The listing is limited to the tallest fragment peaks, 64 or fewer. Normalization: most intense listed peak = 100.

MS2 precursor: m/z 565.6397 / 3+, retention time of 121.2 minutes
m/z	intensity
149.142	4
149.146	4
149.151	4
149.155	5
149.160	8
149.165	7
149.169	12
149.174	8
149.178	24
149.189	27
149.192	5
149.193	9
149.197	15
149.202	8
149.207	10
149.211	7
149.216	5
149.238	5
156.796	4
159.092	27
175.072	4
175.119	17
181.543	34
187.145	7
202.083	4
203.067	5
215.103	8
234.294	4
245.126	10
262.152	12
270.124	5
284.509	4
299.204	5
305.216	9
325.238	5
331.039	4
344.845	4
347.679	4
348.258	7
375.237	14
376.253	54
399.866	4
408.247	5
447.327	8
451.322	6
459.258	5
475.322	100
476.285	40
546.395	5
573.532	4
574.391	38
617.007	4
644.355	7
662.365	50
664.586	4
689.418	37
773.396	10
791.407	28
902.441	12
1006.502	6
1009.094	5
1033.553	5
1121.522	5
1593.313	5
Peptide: [+304.2071]-AVVN[+0.9840]SQEWTLSR
Confidence: 99%
Modified residues: a TMTpro tag on the N-terminus and deamidation on N4
Chemical formula: C68[13C]7H120N18[15N]2O24
Theoretical neutral mass: 1693.8960 Da
Mass error: +0.8 ppm
Intensity explained: 65%
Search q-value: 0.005
Source protein: Arf-GAP with GTPase, ANK repeat and PH domain-containing protein 2 (Agap2, Q3UHD9)
Residues: 385-396
Protein's organism: Mus musculus
Precursor neutral mass: 1693.897 Da
Stretches of unproven order: S5-Q6
Ion assignments: 175.119 -> y1 | 262.152 -> y2 | 375.237 -> y3 | 476.285 -> y4 | 662.365 -> y5 | 791.407 -> y6 | 1006.502 -> y8 | 1121.522 -> y9 | 376.253 -> b1 | 475.322 -> b2 | 574.391 -> b3 | 689.418 -> b4 | 1033.553 -> b7 | 245.126 -> y2-NH3 | 459.258 -> y4-NH3 | 644.355 -> y5-H2O | 773.396 -> y6-H2O | 902.441 -> y7-NH3 | 348.258 -> a1 | 447.327 -> a2 | 546.395 -> a3 | 175.072 -> internal N[+0.9840]S-CO | 203.067 -> internal N[+0.9840]S | 215.103 -> internal VN[+0.9840] | 159.092 -> Imm-W | 305.216 -> cleaved tag

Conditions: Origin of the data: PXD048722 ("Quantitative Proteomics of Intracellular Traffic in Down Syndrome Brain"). Material from Mus musculus was analysed. Conditions of this sample: strain: Ts65Dn x B6C3F1 offspring; material: cerebral cortex synaptic fraction; extract: Triton-insoluble synaptic fraction. The protease used was trypsin. MS/MS acquired on Orbitrap Fusion.